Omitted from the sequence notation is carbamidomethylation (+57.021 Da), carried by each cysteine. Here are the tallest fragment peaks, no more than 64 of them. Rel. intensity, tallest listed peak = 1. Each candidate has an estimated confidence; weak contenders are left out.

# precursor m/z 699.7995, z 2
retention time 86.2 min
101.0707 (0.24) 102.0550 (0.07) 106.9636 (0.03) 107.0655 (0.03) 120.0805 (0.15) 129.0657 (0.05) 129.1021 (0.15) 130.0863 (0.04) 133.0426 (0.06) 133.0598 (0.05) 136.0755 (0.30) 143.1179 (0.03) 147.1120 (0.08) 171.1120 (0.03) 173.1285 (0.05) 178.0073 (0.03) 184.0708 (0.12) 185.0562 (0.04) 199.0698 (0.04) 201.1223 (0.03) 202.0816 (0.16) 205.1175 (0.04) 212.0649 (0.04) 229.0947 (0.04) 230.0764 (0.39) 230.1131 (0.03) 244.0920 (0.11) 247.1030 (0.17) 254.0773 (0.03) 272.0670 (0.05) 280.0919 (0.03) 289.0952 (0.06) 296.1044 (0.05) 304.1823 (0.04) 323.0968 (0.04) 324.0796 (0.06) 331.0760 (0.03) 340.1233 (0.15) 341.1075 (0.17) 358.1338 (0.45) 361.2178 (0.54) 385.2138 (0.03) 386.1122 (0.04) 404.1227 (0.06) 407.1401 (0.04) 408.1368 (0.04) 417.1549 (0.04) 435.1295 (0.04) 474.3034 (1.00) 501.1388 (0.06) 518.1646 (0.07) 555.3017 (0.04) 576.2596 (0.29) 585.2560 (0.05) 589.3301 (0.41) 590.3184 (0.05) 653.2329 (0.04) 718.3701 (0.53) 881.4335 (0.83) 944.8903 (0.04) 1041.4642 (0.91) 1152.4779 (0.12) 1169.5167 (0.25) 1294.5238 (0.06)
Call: NDQCYEDIRVS (0.99)
Modified residues: only the fixed ones; Precursor mass error: -2.6 ppm; Protein: Coronin-1B (CORO1B, Q9BR76); Precursor neutral mass: 1397.584 Da
Assigned peaks:
m/z 101.07: imm. Q
m/z 102.06: imm. E
m/z 133.04: imm. C(cam)
m/z 136.08: imm. Y
m/z 202.08: a2
m/z 205.12: y2
m/z 212.06: b2-H2O
m/z 230.08: b2
m/z 244.09: internal-DQ
m/z 289.10: internal-QC
m/z 340.12: b3-H2O
m/z 341.11: b3-NH3
m/z 358.13: b3
m/z 361.22: y3
m/z 404.12: internal-DQC
m/z 408.14: internal-YED
m/z 474.30: y4
m/z 501.14: b4-NH3
m/z 518.16: b4
m/z 576.26: y9-H2O 2+
m/z 589.33: y5
m/z 718.37: y6
m/z 881.43: y7
m/z 1041.46: y8
m/z 1169.52: y9

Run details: Sample: Homo sapiens. Conditions of this sample: material: colorectal tissue, microdissected cells (FFPE); clinical group: normal mucosa. Precursor fragmentation: HCD.